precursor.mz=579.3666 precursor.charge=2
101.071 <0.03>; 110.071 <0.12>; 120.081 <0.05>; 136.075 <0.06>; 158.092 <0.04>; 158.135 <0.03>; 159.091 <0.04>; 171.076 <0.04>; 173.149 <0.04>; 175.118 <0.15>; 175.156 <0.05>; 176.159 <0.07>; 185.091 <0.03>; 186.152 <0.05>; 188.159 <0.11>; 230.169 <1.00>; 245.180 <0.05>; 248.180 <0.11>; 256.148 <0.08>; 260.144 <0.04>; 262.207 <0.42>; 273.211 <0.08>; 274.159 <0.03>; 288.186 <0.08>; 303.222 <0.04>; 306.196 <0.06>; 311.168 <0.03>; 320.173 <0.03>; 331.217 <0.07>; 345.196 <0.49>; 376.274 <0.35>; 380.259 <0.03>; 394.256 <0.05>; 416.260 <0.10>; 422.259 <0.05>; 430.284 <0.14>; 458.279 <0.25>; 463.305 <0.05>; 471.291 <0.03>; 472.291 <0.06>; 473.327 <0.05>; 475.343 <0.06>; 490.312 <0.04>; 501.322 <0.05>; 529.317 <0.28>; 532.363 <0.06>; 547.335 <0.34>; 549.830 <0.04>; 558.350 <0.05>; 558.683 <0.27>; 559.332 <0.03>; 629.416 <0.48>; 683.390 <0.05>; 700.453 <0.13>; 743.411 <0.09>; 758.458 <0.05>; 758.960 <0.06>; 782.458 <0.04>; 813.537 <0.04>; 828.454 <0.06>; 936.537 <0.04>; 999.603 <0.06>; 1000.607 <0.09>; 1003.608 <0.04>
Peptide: [TMT6plex]-DIAPGVK[TMT6plex], 99%
Monoisotopic mass: 1156.7222 Da
Explained intensity: 48%
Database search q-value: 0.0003
Protein: Protein mono-ADP-ribosyltransferase PARP14 (Parp14, Q2EMV9)
Protein positions: 808-814
Taxon: Mus musculus
Residues whose order the peaks leave open: none
What each peak is:
* 376.274 = y1
* 475.343 = y2
* 532.363 = y3
* 629.416 = y4
* 700.453 = y5
* 813.537 = y6
* 345.196 = b1
* 458.279 = b2
* 529.317 = b3
* 683.390 = b5
* 782.458 = b6
* 430.284 = a2
* 501.322 = a3
* 230.169 = whole tag

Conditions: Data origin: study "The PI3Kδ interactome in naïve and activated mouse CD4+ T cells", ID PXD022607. The sample was prepared from Mus musculus. Recorded for this sample: material: CD4+ T cell blasts; extract: streptavidin affinity purification; mixed: p110δ-AviTag vs control pull-down, unstimulated vs TCR-stimulated. Digested with trypsin. Which instrument and fragmentation? Q Exactive Plus and HCD.